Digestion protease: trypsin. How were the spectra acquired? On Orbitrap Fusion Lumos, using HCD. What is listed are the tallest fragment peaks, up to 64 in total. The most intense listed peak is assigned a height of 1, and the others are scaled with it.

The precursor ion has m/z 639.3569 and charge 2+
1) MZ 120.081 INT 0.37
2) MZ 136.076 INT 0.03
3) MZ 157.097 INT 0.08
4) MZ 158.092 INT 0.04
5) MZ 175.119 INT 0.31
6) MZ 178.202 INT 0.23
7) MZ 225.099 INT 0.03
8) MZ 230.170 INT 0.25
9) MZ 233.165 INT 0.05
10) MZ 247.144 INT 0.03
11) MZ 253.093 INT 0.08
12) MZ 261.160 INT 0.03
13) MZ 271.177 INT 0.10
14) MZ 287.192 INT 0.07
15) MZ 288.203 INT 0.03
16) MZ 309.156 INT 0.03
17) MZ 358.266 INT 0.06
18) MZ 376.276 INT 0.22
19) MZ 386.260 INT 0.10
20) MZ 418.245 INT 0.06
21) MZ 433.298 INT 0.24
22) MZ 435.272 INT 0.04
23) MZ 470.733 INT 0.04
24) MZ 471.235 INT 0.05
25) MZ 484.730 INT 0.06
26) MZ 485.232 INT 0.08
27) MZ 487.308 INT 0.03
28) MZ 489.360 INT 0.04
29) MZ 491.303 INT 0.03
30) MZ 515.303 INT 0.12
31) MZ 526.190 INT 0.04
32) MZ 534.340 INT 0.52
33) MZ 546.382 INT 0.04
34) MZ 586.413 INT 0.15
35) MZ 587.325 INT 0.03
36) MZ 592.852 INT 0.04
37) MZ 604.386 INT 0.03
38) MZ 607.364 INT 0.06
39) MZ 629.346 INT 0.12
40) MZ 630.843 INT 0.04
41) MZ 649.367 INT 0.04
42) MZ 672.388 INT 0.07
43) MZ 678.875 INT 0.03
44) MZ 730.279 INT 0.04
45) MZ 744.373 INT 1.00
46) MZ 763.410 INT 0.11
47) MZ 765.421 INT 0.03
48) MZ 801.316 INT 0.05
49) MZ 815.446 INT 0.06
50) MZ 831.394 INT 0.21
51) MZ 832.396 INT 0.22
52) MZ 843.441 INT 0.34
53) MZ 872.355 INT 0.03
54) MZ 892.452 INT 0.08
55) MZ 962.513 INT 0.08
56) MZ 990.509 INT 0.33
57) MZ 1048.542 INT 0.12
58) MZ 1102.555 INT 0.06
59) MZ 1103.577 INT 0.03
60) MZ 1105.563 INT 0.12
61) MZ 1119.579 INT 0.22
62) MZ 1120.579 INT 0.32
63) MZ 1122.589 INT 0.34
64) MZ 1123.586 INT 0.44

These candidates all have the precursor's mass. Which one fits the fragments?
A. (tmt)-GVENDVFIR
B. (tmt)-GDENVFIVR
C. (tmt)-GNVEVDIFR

Answer: A, (tmt)-GVENDVFIR. The counts of b and y ions that match are 14 for A, 5 for B and 7 for C.

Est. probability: 0.99
Fragment matches: 744.373 is b_5 | 534.340 is y_4 | 120.081 is imm(F) | 843.441 is b_6 | 990.509 is b_7 | 175.119 is y_1 | 230.170 is whole tag | 515.303 is b_3 | 629.346 is b_4 | 763.410 is y_6 | 271.177 is y_2-NH3 | 386.260 is b_2 | 962.513 is a_7 | 892.452 is y_7 | 287.192 is b_1 | 358.266 is a_2 | 815.446 is a_6 | 418.245 is y_3-NH3 | 233.165 is internal-FI-CO | 435.272 is y_3 | 630.843 is precursor-NH3++ | 649.367 is y_5 | 158.092 is y_1-NH3 | 261.160 is internal-FI | 487.308 is a_3 | 288.203 is y_2 | 247.144 is internal-VF